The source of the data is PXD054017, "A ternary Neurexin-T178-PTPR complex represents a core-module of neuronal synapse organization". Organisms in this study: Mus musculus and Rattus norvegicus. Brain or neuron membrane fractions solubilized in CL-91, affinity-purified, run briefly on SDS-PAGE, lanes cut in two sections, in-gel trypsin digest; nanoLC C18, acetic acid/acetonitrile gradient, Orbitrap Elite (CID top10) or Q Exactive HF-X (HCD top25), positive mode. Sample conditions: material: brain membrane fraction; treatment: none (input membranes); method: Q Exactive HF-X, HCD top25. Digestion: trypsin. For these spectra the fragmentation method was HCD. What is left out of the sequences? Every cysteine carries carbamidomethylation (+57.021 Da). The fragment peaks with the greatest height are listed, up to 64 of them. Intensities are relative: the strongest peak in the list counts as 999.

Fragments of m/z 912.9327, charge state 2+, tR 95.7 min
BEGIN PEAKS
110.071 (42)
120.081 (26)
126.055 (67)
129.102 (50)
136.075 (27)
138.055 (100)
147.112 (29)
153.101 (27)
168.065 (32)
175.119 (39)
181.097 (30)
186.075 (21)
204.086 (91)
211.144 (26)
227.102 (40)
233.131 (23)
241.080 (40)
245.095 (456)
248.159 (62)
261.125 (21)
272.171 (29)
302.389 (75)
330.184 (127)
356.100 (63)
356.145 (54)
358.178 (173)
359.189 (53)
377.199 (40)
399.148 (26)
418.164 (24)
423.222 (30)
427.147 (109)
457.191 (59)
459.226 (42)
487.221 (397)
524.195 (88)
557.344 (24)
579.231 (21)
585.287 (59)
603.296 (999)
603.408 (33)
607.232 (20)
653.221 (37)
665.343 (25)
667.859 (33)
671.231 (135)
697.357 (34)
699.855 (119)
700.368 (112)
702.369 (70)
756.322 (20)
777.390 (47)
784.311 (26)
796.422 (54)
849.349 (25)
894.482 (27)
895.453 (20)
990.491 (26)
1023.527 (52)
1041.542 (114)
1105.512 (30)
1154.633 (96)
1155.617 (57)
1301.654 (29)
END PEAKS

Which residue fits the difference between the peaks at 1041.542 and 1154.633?
Here the gap is 113.091, a match for leucine or isoleucine (L/I) with its residue mass of 113.084.

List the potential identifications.
[-17.0265]-QEDAPM[+15.9949]IEPLVPEETK
Confidence: confident, 99%
Not ruled out: -

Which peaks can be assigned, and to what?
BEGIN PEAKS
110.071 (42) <?>
120.081 (26) <?>
126.055 (67) <?>
129.102 (50) <y1-H2O>
136.075 (27) <?>
138.055 (100) <?>
147.112 (29) <y1>
153.101 (27) <?>
168.065 (32) <?>
175.119 (39) <?>
181.097 (30) <?>
186.075 (21) <?>
204.086 (91) <?>
211.144 (26) <int(PL)>
227.102 (40) <int(EP)>
233.131 (23) <int(M[+15.9949]I-CO)>
241.080 (40) <b2>
245.095 (456) <int(PM[+15.9949])>
248.159 (62) <y2>
261.125 (21) <int(M[+15.9949]I)>
272.171 (29) <?>
302.389 (75) <?>
330.184 (127) <?>
356.100 (63) <b3>
356.145 (54) <int(PEE)>
358.178 (173) <int(PM[+15.9949]I)>
359.189 (53) <y3-H2O>
377.199 (40) <y3>
399.148 (26) <a4>
418.164 (24) <?>
423.222 (30) <?>
427.147 (109) <b4>
457.191 (59) <int(PEET)>
459.226 (42) <?>
487.221 (397) <int(PM[+15.9949]IE)>
524.195 (88) <b5>
557.344 (24) <?>
579.231 (21) <?>
585.287 (59) <y5-H2O>
603.296 (999) <y5>
603.408 (33) <?>
607.232 (20) <b6-CH4SO>
653.221 (37) <b6-H2O>
665.343 (25) <int(PLVPEE)>
667.859 (33) <y12-CH4SO²⁺>
671.231 (135) <b6>
697.357 (34) <int(PM[+15.9949]IEPL)>
699.855 (119) <y12²⁺>
700.368 (112) <y12²⁺ 13C>
702.369 (70) <y6>
756.322 (20) <a7>
777.390 (47) <?>
784.311 (26) <b7>
796.422 (54) <?>
849.349 (25) <b8-CH4SO>
894.482 (27) <y8-H2O>
895.453 (20) <y8-NH3>
990.491 (26) <?>
1023.527 (52) <y9-H2O>
1041.542 (114) <y9>
1105.512 (30) <?>
1154.633 (96) <y10>
1155.617 (57) <y10 13C>
1301.654 (29) <y11>
END PEAKS

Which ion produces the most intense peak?
At m/z 603.296: y5, corresponding to the last 5 residues (PEETK), charge 1+.

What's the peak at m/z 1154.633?
The ion at m/z 1154.633 is y10, corresponding to the last 10 residues (IEPLVPEETK), charge 1+.

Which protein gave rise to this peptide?
Band 4.1-like protein 3 (Epb41l3, Q9WV92, Mus musculus), residues 609 to 624; the same sequence is also encoded elsewhere (other genes: 2).

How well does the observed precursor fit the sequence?
The error is +0.5 ppm relative to the theoretical m/z of 912.9322.